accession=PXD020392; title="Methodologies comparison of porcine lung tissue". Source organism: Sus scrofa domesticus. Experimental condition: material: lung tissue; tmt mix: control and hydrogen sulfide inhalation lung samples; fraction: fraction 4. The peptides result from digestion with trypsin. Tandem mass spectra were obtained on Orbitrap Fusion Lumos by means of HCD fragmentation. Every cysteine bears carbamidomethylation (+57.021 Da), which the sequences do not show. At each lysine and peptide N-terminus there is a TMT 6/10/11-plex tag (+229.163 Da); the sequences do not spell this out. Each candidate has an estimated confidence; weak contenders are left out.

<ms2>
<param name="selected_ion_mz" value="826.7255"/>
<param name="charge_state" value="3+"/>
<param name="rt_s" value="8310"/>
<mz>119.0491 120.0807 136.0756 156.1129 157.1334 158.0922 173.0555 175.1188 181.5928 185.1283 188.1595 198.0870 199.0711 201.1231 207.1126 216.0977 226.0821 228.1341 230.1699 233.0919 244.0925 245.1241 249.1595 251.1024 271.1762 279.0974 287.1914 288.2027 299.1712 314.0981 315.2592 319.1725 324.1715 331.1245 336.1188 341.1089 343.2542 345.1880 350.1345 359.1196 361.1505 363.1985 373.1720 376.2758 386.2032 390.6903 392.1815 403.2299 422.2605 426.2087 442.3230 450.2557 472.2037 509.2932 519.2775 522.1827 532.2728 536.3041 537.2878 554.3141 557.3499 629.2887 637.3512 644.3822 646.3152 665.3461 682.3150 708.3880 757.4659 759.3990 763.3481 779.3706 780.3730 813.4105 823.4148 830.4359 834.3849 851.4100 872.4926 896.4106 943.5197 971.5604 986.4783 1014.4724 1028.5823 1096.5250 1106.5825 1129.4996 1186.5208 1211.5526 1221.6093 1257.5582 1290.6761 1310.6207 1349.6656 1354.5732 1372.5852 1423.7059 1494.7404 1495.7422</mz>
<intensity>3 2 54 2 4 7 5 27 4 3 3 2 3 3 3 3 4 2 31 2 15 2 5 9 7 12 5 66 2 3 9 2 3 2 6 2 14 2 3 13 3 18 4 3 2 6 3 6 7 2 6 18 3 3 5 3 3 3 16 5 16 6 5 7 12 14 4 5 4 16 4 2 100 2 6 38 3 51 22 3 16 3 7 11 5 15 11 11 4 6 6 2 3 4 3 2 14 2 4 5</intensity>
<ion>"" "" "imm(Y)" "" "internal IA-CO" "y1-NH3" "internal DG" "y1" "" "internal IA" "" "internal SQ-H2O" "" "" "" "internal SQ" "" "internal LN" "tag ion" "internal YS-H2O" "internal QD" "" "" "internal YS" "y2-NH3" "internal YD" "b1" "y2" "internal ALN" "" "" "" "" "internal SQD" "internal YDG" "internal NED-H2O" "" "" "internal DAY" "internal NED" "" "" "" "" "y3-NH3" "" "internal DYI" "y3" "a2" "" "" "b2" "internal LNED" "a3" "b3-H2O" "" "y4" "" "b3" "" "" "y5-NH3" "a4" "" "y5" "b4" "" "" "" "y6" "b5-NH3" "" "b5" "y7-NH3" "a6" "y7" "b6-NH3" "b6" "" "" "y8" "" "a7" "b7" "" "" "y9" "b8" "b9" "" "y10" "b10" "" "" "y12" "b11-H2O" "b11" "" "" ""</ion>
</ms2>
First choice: GYSQDAYDGADYIALNEDLR
How sure: 0.50
Next best: GYSQDAYDGADYLALNEDLR (confidence 0.50)
Mass alone cannot separate the I and L versions.
Neutral mass: 2477.155 Da
Probably co-isolated: LVDSLDVGFDTSR (2+), giving 363.1985 [y3] | 442.3230 [b2] | 557.3499 [b3] | 644.3822 [b4] | 682.3150 [y6] | 757.4659 [b5] | 872.4926 [b6] | 896.4106 [y8] | 971.5604 [b7] | 1028.5823 [b8] | 1096.5250 [y10] | 1211.5526 [y11] | 1290.6761 [b10] | 1310.6207 [y12]